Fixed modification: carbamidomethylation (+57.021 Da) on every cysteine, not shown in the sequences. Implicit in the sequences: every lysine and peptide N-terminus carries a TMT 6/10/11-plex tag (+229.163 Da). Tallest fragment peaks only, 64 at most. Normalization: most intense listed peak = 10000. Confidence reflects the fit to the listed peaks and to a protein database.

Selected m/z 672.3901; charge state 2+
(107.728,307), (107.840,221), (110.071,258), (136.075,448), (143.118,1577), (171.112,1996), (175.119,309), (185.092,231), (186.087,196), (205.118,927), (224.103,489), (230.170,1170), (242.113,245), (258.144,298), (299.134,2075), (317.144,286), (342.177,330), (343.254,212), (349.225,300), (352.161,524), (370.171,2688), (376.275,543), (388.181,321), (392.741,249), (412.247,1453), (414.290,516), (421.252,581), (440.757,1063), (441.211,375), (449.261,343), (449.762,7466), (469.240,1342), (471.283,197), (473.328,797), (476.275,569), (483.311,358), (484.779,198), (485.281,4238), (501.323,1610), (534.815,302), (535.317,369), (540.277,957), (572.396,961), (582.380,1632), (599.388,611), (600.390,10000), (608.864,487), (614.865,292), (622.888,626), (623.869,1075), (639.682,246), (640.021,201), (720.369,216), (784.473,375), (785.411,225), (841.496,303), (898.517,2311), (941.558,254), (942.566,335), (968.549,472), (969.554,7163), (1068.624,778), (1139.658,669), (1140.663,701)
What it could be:
1. LASVPSGGAVAVS (0.99)
Monoisotopic mass: 1342.7659 Da; Mass error: -0.2 ppm; Backbone bonds with an ion: 10 of 12; Protein: Large ribosomal subunit protein P2 (rplp2b, A7E2K4); Position in protein: 62-74; Taxon: Danio rerio; Termini: one end was not made by the enzyme; Residues whose order the peaks leave open: P5-S6, V12-S13
Annotated peaks:
internal AV-28: 143.118
internal AV: 171.112
internal PS: 185.092
internal GGA: 186.087
y2: 205.118
internal PSG-18: 224.103
tag ion: 230.170
internal PSG: 242.113
y3-18: 258.144
internal PSGG: 299.134
b1: 343.254
internal PSGGA: 370.171
b2: 414.290
internal PSGGAV: 469.240
a3: 473.328
b3-18: 483.311
b3: 501.323
a4: 572.396
b4-18: 582.380
b4: 600.390
b6: 784.473
b7: 841.496
b8: 898.517
a9: 941.558
b9: 969.554
b10: 1068.624
b11: 1139.658
b11 M+1: 1140.663

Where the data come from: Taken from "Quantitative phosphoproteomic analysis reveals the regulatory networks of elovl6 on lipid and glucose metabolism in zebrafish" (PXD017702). Organism(s): Danio rerio. Protease for the digest: trypsin. Measured on Q Exactive Plus (HCD).